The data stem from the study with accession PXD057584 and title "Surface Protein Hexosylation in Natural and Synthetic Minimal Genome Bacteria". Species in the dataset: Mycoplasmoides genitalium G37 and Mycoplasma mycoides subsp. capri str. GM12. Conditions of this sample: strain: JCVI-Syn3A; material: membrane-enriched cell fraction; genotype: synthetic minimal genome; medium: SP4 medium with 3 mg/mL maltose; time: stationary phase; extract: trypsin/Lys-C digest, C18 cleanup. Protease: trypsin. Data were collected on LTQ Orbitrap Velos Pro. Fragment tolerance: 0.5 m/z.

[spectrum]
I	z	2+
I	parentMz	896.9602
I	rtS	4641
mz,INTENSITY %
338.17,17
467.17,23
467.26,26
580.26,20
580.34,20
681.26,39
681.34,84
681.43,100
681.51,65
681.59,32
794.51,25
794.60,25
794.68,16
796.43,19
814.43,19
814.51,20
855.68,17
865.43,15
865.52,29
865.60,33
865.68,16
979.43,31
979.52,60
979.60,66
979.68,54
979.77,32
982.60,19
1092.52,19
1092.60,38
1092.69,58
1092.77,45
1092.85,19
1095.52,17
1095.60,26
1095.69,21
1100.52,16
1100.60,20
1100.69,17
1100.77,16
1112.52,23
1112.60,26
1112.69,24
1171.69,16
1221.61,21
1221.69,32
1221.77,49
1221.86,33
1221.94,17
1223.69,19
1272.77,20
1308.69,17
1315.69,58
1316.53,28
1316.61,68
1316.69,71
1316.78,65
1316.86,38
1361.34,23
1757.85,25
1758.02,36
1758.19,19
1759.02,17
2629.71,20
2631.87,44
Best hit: LTDNQEINAITLEYR
Match confidence: high, 99%
Mods: none
Molecular formula: C77H125N21O28
Calculated monoisotopic mass: 1791.9003 Da
Error: +3.1 ppm
Explained intensity: 25%
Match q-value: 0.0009
Observed mass: 1791.906 Da
Marked peaks: 338.17 y2, 467.26 y3, 580.34 y4, 681.43 y5, 794.60 y6, 796.43 b7-H2O, 814.51 b7, 865.60 y7, 979.60 y8, 982.60 b9-NH3, 1092.69 y9, 1095.60 b10-NH3, 1112.60 b10, 1221.77 y10, 1308.69 b12-H2O